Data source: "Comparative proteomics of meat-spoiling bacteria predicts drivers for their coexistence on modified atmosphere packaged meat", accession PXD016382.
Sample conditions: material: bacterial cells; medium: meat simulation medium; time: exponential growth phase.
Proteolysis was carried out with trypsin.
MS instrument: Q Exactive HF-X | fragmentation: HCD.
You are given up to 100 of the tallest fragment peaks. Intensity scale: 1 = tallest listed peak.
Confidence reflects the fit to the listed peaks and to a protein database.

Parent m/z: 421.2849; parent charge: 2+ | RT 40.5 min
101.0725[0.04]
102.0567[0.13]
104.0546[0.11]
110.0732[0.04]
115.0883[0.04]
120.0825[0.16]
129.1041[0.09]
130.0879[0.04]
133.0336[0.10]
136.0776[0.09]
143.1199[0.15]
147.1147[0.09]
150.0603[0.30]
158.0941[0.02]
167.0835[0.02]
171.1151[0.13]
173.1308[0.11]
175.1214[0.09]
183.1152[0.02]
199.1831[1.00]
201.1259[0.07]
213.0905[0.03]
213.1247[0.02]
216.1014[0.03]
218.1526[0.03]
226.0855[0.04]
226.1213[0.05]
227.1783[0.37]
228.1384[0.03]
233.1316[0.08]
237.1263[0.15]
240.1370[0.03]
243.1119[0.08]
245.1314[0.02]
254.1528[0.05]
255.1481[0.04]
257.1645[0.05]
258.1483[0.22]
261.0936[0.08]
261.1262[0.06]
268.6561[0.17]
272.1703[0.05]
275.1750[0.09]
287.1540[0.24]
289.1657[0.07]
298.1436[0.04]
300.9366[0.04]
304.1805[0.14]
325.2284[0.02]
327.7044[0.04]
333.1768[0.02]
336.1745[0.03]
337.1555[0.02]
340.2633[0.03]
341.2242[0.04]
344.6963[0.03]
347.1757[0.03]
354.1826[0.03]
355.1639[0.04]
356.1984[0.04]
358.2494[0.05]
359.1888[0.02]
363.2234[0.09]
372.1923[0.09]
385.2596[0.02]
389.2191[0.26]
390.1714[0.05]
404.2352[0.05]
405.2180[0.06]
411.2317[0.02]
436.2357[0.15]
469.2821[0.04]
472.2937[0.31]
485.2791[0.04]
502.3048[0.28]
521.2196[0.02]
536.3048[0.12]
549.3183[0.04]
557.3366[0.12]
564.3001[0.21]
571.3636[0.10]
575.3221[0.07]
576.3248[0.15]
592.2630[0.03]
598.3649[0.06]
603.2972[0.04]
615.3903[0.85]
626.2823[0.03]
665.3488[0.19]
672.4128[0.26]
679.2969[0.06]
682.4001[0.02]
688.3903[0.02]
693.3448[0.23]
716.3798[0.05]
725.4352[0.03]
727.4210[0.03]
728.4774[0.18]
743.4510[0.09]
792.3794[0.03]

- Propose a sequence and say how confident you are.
    IIILNQK, probability 98%

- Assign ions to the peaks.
  101.07 → imm Q
129.10 → y1-H2O
130.09 → y1-NH3
147.11 → y1
199.18 → a2
227.18 → b2
257.16 → y2-H2O
258.15 → y2-NH3
275.18 → y2
340.26 → b3
341.22 → internal ILN
356.20 → internal LNQ
372.19 → y3-NH3
389.22 → y3
469.28 → internal ILNQ
485.28 → y4-NH3
502.30 → y4
598.36 → y5-NH3
615.39 → y5
728.48 → y6
Further peaks fit a co-eluting peptide: VATVSLPR (2+), giving b2 171.12, y1 175.12, y3 385.26, y4 472.29, y5 571.36, y6 672.41, y7 743.45